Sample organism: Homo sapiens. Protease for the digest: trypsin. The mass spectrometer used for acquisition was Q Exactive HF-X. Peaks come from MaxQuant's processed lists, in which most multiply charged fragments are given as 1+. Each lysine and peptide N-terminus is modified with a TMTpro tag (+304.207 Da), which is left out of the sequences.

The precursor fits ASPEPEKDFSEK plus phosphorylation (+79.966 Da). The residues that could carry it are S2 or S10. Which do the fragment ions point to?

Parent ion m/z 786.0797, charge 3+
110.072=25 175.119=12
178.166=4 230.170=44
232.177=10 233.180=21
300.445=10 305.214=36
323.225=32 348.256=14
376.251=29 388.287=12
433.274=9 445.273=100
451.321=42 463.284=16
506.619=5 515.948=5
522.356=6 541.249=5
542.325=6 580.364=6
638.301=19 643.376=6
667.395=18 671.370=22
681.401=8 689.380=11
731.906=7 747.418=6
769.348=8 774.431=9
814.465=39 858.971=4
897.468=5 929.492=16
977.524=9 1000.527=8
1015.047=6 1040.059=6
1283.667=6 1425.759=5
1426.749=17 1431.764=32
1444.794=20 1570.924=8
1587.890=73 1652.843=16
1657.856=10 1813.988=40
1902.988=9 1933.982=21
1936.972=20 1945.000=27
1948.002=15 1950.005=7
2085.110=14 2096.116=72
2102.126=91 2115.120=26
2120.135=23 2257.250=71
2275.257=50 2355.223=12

Position of the modification: S2. Written out: AS[+79.9663]PEPEKDFSEK. ion(s): y4+ at 814.465, y8+ at 1587.890 and y10+ at 1813.988 | fits: S2 | does not fit: S10.

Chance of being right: 99%
Annotated peaks:
| m/z | ion |
|---|---|
| 451.32 | y1+ |
| 580.36 | y2+ |
| 667.40 | y3+ |
| 814.47 | y4+ |
| 929.49 | y5+ |
| 681.40 | y6++ |
| 1587.89 | y8+ |
| 858.97 | y9++ |
| 1813.99 | y10+ |
| 376.25 | b1+ |
| 769.35 | b4+ |
| 445.27 | b2-H3PO4+ |
| 542.33 | b3-H3PO4+ |
| 671.37 | b4-H3PO4+ |
| 897.47 | b6-H3PO4+ |
| 1444.79 | b8-H3PO4+ |
| 348.26 | a1+ |
| 774.43 | int PEKD |
| 1000.53 | int PEPEKD |
| 305.21 | cleaved tag |